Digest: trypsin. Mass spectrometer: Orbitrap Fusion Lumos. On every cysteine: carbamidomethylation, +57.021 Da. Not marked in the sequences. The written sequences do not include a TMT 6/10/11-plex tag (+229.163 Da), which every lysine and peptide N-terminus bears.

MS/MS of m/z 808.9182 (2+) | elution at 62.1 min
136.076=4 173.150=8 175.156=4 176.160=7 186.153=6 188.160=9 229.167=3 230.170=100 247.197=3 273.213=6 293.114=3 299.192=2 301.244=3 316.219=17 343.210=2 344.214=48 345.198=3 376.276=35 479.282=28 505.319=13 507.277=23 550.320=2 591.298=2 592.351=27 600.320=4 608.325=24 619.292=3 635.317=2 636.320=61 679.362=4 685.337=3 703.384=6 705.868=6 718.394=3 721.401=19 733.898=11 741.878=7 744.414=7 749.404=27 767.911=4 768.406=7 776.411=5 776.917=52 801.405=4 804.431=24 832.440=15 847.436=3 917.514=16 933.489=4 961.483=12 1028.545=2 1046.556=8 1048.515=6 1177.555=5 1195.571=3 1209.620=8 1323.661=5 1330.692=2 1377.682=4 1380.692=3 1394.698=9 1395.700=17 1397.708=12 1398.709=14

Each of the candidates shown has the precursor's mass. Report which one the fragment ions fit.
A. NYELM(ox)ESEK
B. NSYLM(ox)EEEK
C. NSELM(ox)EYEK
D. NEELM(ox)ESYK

Candidate A.

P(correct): 99%
Marked peaks: [(136.076, "Y immonium"), (230.170, "intact tag"), (293.114, "YE internal"), (316.219, "a(1)"), (344.214, "b(1)"), (376.276, "y(1)"), (479.282, "a(2)"), (505.319, "y(2)"), (507.277, "b(2)"), (592.351, "y(3)"), (608.325, "a(3)"), (619.292, "b(3)-NH3"), (636.320, "b(3)"), (703.384, "y(4)-H2O"), (721.401, "y(4)"), (749.404, "b(4)"), (776.917, "prec-CH4SO++"), (804.431, "y(5)-CH4SO"), (832.440, "b(5)-CH4SO"), (917.514, "y(6)-CH4SO"), (961.483, "b(6)-CH4SO"), (1046.556, "y(7)-CH4SO"), (1048.515, "b(7)-CH4SO"), (1177.555, "b(8)-CH4SO"), (1209.620, "y(8)-CH4SO")]